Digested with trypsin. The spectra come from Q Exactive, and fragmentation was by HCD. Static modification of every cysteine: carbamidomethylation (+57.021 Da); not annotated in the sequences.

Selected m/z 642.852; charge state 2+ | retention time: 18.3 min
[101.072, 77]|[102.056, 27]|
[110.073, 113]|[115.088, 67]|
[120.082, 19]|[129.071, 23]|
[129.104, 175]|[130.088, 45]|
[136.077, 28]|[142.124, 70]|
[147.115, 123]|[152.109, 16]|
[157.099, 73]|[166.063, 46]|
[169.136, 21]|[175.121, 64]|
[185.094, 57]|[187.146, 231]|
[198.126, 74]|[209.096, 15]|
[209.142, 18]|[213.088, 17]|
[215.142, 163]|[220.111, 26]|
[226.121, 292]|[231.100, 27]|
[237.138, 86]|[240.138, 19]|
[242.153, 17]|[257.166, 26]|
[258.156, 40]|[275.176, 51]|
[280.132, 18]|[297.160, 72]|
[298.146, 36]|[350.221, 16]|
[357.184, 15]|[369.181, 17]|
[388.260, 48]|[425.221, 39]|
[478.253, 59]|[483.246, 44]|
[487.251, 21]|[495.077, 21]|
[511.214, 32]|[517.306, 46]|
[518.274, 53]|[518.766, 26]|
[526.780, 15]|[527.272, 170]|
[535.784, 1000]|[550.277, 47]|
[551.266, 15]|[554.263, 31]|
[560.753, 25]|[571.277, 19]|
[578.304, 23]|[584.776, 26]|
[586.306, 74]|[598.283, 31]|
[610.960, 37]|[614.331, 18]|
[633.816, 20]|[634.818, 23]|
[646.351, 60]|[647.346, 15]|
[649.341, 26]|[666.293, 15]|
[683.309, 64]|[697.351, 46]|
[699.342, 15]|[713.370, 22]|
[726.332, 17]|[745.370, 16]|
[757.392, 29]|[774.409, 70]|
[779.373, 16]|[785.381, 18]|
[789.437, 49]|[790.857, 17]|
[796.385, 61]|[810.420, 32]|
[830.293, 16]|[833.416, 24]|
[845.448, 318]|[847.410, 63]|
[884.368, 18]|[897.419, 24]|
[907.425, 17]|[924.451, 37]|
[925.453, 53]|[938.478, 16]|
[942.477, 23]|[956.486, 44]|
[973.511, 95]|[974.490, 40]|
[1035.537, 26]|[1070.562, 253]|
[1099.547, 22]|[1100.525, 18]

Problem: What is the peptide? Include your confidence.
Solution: ITPQAQEELQK
ID confidence: very high
Alternatives: none

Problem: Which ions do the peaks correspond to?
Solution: 147.115 y1, 275.176 y2, 388.260 y3, 517.306 y4, 646.351 y5, 774.409 y6, 845.448 y7, 973.511 y8, 1070.562 y9, 535.784 y9^2, 586.306 y10^2, 215.142 b2, 129.104 y1-H2O, 130.088 y1-NH3, 257.166 y2-H2O, 956.486 y8-NH3, 478.253 y8-H2O^2, 526.780 y9-H2O^2, 527.272 y9-NH3^2, 187.146 a2, 198.126 int(PQ-CO), 226.121 int(PQ), 242.153 int(LQ), 297.160 int(PQA), 425.221 int(PQAQ), 554.263 int(PQAQE), 683.309 int(PQAQEE), 101.072 immonium Q, 102.056 immonium E

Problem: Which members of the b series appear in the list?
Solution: b2.

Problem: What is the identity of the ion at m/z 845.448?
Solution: Peak m/z 845.448 -> y7: the last 7 residues (AQEELQK), charge 1+.

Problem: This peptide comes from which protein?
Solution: A-kinase anchor protein 12 (AKAP12, Q02952), residues 1759 to 1769.

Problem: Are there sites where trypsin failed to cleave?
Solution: It has none.